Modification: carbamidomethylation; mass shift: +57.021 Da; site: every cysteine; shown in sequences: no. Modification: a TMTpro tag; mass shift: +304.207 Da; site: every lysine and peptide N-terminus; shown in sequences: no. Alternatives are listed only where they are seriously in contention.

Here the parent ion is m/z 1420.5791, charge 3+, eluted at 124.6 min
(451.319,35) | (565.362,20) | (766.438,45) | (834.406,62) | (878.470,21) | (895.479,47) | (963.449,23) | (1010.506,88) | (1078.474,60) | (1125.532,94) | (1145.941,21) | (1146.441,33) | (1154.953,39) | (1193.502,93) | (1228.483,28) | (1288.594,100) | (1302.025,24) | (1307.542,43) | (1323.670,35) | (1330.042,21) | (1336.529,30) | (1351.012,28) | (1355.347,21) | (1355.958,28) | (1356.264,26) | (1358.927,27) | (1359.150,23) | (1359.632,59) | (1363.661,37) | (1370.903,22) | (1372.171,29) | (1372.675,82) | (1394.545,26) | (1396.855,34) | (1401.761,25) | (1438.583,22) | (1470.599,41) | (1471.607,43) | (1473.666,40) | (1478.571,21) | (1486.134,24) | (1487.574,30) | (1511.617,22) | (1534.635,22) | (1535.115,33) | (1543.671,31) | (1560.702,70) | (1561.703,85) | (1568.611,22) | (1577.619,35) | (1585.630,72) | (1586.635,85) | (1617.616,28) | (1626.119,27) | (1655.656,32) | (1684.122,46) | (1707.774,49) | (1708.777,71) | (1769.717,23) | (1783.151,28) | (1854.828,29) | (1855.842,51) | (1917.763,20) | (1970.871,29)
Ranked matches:
1) HYNDEDDNYDS[+79.9663]NFYNDFFSNAYDDESNNK: probable, 95%
2) HYNDEDDNYDSNFY[+79.9663]NDFFSNAYDDESNNK: unlikely, 5%
The doubt is over which residue is modified.
Elemental formula: C169[13C]14H246N41[15N]4O71P
Calculated monoisotopic mass: 4258.7111 Da
Mass error: +1.0 ppm
Explained intensity: 57%
Backbone bonds with an ion: 19 of 28
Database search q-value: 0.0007
Source protein: Uncharacterized protein (PF3D7_0604300, C6KSP1)
Species: Plasmodium falciparum
Residues the ladder does not order: H1-D4, S11-D16, S26-N27
Explained peaks (top candidate):
| m/z | ion |
|---|---|
| 451.319 | y1 |
| 565.362 | y2 |
| 766.438 | y4 |
| 834.406 | b4 |
| 895.479 | y5 |
| 963.449 | b5 |
| 1010.506 | y6 |
| 1078.474 | b6 |
| 1125.532 | y7 |
| 1193.502 | b7 |
| 1288.594 | y8 |
| 1307.542 | b8 |
| 1359.632 | y9 |
| 1470.599 | b9 |
| 1471.607 | b9 13C |
| 1473.666 | y10 |
| 1543.671 | y11-17 |
| 1560.702 | y11 |
| 1561.703 | y11 13C |
| 1568.611 | b10-17 |
| 1585.630 | b10 |
| 1586.635 | b10 13C |
| 1707.774 | y12 |
| 1708.777 | y12 13C |
| 1854.828 | y13 |
| 1855.842 | y13 13C |

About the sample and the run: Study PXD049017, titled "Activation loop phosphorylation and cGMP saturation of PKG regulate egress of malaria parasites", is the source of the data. Taxon: Plasmodium falciparum 3D7. The sample: strain: 3D7; material: schizonts; treatment: compound 2 for 2 h then washout for 15 min; extract: phosphopeptides (SMOAC TiO2 and Fe-NTA), high pH reversed-phase fraction; tmt mix: PKG-GFP control, pkg T695A and pkg T695E lines (rapamycin treated), 3 biological x 2 technical replicates; fraction: 4. Digestion of the proteins employed trypsin. Fragment spectra were generated by CID and measured on Orbitrap Eclipse.